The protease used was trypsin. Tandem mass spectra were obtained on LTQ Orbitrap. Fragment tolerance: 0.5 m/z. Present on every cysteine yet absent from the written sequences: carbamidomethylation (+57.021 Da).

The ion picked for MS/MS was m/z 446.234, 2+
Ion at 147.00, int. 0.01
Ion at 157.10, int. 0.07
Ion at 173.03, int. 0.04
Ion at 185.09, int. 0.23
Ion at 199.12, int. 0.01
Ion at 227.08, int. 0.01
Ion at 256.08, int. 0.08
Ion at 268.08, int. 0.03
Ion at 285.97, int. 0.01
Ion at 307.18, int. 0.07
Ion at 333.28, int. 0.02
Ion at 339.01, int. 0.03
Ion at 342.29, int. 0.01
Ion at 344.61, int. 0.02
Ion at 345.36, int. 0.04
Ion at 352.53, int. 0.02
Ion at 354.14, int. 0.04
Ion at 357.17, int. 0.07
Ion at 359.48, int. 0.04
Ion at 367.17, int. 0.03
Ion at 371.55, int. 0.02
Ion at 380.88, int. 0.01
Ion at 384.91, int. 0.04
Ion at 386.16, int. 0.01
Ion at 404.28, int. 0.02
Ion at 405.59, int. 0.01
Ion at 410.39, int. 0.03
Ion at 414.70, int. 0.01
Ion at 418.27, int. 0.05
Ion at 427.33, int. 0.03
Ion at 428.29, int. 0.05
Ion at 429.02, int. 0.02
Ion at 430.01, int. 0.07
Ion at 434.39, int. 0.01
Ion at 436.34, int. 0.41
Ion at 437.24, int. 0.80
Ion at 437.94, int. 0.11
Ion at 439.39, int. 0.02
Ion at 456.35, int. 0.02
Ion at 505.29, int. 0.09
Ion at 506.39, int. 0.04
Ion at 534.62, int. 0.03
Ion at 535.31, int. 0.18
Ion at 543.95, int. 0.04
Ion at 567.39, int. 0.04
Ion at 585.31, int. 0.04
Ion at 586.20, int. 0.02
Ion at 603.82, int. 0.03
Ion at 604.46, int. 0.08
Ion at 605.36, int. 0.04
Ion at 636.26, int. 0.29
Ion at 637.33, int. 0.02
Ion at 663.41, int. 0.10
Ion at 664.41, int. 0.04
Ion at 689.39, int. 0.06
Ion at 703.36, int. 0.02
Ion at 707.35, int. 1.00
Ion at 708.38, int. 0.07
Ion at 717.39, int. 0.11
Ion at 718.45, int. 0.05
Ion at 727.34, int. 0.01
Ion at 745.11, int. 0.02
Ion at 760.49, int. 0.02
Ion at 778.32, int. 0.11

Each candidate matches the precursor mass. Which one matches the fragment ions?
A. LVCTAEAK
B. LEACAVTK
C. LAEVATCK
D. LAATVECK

D, that is, LAATVECK. b and y ions matched: 4 for A, 4 for B, 8 for C and 15 for D.

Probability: 99%
Annotated peaks:
a2: 157.10
b2: 185.09
b3: 256.08
y2: 307.18
b4: 357.17
a5: 428.29
y3: 436.34
precursor-H2O²⁺: 437.24
b5: 456.35
y4: 535.31
b6-H2O: 567.39
b6: 585.31
b6 isotope: 586.20
y5: 636.26
y5 isotope: 637.33
y6-H2O: 689.39
y6: 707.35
y6 isotope: 708.38
a7: 717.39
y7: 778.32